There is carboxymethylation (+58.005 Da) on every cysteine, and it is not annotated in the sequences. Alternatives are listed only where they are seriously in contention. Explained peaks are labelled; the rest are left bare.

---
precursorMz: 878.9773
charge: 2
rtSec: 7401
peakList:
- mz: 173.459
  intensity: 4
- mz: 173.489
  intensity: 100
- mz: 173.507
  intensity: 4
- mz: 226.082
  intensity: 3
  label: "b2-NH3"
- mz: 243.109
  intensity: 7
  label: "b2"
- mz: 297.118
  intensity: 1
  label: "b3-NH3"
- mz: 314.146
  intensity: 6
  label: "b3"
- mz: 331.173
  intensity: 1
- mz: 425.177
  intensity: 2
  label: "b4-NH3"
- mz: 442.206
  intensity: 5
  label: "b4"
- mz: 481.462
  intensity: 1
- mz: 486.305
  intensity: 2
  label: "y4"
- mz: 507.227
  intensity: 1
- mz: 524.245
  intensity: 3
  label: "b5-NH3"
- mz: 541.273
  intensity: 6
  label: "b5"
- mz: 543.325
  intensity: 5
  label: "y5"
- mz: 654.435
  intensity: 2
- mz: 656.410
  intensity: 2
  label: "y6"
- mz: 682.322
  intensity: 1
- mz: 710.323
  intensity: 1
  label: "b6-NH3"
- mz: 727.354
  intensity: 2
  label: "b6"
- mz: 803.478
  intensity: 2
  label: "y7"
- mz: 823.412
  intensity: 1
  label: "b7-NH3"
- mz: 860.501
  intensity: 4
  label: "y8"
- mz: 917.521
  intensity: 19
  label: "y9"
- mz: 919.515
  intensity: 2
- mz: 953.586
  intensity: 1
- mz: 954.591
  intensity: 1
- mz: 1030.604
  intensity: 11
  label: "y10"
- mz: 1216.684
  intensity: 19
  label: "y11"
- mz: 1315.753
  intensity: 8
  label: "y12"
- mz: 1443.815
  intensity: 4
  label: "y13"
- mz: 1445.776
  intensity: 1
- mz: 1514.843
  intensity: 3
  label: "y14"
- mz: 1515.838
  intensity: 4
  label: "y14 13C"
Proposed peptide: NQAQVWIGGFLGPLTR (99%)
Mods: none | Molecular formula: C81H125N23O21 | Calculated mass: 1755.9420 Da | Precursor error: -1.1 ppm | Matched intensity: 50% | Cleavages seen: 11 of 15 | Observed mass: 1755.940 Da

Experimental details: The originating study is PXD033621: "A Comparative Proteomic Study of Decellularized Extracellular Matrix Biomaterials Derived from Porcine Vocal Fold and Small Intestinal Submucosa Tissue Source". The sample comes from Sus scrofa. The study compares the proteomes of decellularized extracellular matrix (dECM) biomaterials from two porcine tissue sources. Native vocal fold tissue, vocal fold dECM, and a commercial small intestinal submucosa dECM were each analysed in six runs. The proteins were cleaved with trypsin. The mass spectrometer used for acquisition was Orbitrap Fusion.